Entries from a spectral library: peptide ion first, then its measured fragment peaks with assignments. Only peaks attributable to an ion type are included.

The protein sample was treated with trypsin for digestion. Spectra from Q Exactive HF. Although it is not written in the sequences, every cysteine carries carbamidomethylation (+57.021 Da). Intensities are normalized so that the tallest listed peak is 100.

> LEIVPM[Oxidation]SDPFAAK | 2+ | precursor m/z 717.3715
(102.055;3) [imm(E)] (120.081;13) [imm(F)] (129.102;15) [y1-H2O+] (130.086;5) [y1-NH3+] (147.112;11) [y1+]
(185.165;10) [int. IV-CO] (197.128;3) [int. VP] (201.122;5) [y2-NH3+] (213.159;6) [int. IV] (215.138;22) [a2+]
(218.149;4) [y2+] (243.133;100) [b2+] (245.095;6) [int. PM[Oxidation]] (245.128;2) [int. PF] (289.186;3) [y3+]
(316.164;4) [int. PFA] (328.221;3) [a3+] (332.127;2) [int. PM[Oxidation]S] (342.202;3) [int. EIV] (356.217;38) [b3+]
(387.200;3) [int. PFAA] (447.152;12) [int. PM[Oxidation]SD] (458.233;6) [y9-CH4SO++] (490.229;25) [y9++] (533.306;34) [y5+]
(691.274;2) [int. PM[Oxidation]SDPF] (735.362;7) [y7+] (882.393;4) [y8+] (915.455;34) [y9-CH4SO+] (979.452;35) [y9+]
(1014.521;3) [y10-CH4SO+] (1078.523;3) [y10+]
Probability: 0.99